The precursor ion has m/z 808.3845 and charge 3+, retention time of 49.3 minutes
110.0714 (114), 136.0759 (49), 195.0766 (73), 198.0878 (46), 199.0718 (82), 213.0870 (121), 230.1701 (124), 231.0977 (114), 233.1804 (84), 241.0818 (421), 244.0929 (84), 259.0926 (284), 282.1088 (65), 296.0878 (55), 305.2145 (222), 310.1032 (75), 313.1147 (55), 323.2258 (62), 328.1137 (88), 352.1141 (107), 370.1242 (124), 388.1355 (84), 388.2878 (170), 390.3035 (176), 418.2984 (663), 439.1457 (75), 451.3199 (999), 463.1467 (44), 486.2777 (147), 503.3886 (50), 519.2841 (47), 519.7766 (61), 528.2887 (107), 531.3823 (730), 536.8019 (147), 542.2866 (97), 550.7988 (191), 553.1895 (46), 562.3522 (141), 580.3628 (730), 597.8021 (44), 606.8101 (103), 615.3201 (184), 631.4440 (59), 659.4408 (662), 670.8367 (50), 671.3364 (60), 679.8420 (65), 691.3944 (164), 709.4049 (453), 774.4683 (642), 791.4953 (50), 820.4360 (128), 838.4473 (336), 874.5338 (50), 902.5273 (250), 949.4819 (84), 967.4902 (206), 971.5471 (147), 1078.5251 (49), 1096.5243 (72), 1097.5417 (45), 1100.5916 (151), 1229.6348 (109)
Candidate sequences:
* (+304.21)-LIQDQS(+79.97)EEEEEEEK(+304.21) (99%)
Formula: C86[13C]14H162N19[15N]4O43P | Calculated monoisotopic mass: 2422.1286 Da | Precursor error: +1.3 ppm | Backbone bonds with an ion: 11 of 13 | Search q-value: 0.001 | Observed mass: 2422.132 Da
Fragment annotation:
ion	m/z
internal EE-CO	231.0977
internal EE-H2O	241.0818
internal QD	244.0929
internal EE	259.0926
cleaved tag	305.2145
internal EEE-H2O	370.1242
internal EEE	388.1355
a1+	390.3035
b1+	418.2984
y1+	451.3199
a2+	503.3886
b2+	531.3823
y2-H2O+	562.3522
y2+	580.3628
a3+	631.4440
b3+	659.4408
y3-H2O+	691.3944
y3+	709.4049
b4+	774.4683
y4-H2O+	820.4360
y4+	838.4473
a5+	874.5338
b5+	902.5273
y5-H2O+	949.4819
y5+	967.4902
b6-H3PO4+	971.5471
y6-H2O+	1078.5251
y6+	1096.5243
b7-H3PO4+	1100.5916
b8-H3PO4+	1229.6348

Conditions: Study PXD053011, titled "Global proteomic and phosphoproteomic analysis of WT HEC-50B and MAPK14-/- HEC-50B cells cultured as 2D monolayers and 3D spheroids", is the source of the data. The sample was prepared from Homo sapiens. The digestion used trypsin. The fragmentation method was HCD, and the measurements were made on Orbitrap Exploris 480.